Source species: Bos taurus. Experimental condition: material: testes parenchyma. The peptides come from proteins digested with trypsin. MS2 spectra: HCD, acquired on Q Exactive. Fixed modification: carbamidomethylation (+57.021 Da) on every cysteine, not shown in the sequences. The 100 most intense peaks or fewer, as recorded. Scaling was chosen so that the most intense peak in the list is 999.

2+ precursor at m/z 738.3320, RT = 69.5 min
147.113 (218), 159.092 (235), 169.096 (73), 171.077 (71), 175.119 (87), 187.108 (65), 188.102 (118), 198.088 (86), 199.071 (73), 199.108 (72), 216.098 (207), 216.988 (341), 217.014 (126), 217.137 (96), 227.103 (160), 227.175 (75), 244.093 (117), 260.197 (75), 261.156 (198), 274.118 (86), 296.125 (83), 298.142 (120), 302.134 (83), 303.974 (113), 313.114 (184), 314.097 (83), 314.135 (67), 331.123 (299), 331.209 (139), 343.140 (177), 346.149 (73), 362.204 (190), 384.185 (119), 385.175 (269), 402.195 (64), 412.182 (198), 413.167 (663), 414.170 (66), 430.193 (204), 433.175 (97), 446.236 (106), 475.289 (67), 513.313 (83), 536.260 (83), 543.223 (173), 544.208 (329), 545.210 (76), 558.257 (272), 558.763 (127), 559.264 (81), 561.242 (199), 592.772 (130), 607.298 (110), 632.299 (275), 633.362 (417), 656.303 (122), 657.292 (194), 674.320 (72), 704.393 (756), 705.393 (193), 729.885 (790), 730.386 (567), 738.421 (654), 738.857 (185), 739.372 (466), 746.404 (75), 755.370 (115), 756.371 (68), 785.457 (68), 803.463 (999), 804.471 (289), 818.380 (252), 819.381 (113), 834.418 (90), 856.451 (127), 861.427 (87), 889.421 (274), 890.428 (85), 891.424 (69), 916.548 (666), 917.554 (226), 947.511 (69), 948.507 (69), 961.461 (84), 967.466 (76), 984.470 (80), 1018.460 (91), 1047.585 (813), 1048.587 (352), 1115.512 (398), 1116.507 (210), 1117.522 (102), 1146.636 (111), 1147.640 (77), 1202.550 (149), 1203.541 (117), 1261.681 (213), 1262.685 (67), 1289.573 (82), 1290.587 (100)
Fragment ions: 175.119 is y1 +R, 331.209 is y3 +VG, 446.236 is y4 +D, 632.299 is y6 +AD, 818.380 is y7 +W, 889.421 is y8 +A, 1018.460 is y9 +E, 1115.512 is y10 +P, 558.257 is y10 2+, 1202.550 is y11 +S, 1289.573 is y12 +S, 274.118 is b2 +WS, 592.772 is y11-H2O 2+, 343.140 is b3-H2O, 159.092 is W immonium, 558.763 is y10 2+ isotope, 559.264 is y10 2+ 2nd isotope, 819.381 is y7 isotope, 890.428 is y8 isotope, 891.424 is y8 2nd isotope, 1116.507 is y10 isotope, 1290.587 is y12 isotope
Sequence: WSSPEAWADDVGR
Estimated confidence: 99%
PTMs: none | Precursor error: +1.2 ppm | Bonds covered: 10 of 12 | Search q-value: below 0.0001 | Source protein: Metallophosphoesterase 1 (MPPE1, A0A3Q1MCX7) | Position in protein: 129-141 | Observed mass: 1474.649 Da
Probably mixed in: QSDVMIVAGTLTNK/2 at m/z 738.89, with 147.113 is y1, 216.098 is b2, 261.156 is y2, 331.123 is b3, 362.204 is y3, 430.193 is b4, 475.289 is y4, 674.320 is b6, 704.393 is y7, 803.463 is y8, 916.548 is y9, 1047.585 is y10, 1261.681 is y12